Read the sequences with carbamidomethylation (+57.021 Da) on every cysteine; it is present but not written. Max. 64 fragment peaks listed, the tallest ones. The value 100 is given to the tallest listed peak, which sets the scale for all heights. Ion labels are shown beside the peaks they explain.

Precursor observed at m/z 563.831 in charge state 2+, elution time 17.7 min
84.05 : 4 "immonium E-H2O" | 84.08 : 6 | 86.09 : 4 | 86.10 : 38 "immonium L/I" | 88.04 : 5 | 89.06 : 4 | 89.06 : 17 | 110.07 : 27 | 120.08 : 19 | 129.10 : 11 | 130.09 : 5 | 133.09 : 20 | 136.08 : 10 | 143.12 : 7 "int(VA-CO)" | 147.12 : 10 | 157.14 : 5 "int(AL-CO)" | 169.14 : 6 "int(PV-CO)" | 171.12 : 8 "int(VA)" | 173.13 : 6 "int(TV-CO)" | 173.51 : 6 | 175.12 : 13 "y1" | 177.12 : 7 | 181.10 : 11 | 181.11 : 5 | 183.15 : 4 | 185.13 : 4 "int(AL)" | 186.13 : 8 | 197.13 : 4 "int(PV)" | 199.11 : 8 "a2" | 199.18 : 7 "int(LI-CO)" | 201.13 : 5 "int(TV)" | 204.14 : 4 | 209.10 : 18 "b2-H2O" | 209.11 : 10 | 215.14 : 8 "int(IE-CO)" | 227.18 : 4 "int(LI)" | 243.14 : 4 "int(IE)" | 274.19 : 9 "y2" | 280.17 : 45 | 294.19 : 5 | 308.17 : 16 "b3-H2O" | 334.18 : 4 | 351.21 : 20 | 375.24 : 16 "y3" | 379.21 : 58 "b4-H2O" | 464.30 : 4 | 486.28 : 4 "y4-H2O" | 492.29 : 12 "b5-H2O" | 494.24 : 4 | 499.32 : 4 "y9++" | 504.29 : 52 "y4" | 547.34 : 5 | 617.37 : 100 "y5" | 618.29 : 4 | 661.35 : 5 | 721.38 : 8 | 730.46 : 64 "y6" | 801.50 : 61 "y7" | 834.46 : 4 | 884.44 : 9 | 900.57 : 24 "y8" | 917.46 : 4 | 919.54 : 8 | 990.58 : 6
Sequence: EPVALIETVR [near certain]
Modifications: none
Formula: C50H87N13O16
Calculated mass: 1125.6394 Da
Explained intensity: 64%
Organism: Saccharomyces cerevisiae

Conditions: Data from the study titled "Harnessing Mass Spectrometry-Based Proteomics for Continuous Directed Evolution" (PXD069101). The specimen is from Saccharomyces cerevisiae. Sample details: method: nano C18 LC, Orbitrap Fusion DDA, label-free. Proteolysis was carried out with trypsin. The spectra were recorded with HCD fragmentation.